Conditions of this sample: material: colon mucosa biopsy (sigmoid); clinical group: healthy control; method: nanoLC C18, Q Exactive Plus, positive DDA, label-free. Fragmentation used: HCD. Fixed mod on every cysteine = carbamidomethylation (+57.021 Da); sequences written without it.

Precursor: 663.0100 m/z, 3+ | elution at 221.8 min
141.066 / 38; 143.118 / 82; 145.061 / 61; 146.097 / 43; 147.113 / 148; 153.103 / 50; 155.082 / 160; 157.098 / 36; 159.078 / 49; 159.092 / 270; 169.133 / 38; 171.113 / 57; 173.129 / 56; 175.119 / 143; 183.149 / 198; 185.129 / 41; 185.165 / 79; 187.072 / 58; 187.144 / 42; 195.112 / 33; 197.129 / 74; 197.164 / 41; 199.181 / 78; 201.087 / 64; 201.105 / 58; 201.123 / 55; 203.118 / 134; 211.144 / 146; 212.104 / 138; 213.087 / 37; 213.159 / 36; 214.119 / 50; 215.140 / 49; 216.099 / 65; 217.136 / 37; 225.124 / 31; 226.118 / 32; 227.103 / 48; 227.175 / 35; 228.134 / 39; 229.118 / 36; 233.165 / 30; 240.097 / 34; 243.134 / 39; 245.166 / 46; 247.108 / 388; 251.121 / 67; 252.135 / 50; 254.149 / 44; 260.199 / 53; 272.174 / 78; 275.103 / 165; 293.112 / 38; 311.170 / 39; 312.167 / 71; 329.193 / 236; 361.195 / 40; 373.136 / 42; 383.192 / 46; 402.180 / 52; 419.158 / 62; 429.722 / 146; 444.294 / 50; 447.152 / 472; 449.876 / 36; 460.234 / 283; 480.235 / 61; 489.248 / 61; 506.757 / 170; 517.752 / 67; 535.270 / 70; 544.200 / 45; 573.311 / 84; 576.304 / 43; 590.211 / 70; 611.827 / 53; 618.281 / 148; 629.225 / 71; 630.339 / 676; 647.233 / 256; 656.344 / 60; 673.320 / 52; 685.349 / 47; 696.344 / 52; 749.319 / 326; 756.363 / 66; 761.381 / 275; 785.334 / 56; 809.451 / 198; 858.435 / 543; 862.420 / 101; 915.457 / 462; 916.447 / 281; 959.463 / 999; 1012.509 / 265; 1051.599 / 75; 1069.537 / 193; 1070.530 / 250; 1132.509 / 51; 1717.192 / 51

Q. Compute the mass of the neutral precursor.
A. Neutral mass: 1986.008 Da; formula: (m/z − 1.00728) × 3.

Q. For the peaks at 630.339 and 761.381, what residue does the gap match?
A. Gap: 131.042 | Match: methionine (M) | Residue mass: 131.040

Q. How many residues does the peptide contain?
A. It contains 20 residues.

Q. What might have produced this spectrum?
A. {"QYDGKGVGLGPGPMGLMGPR": 0.90}

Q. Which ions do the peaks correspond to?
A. 175.119 [y1], 272.174 [y2], 329.193 [y3], 460.234 [y4], 573.311 [y5], 630.339 [y6], 761.381 [y7], 858.435 [y8], 429.722 [y8^2], 915.457 [y9], 1012.509 [y10], 506.757 [y10^2], 1069.537 [y11], 535.270 [y11^2], 312.167 [y3-17], 275.103 [b2-17], 447.152 [b4-17], 212.104 [int. GPG], 214.119 [int. GVG], 228.134 [int. GLG], 252.135 [int. PGP]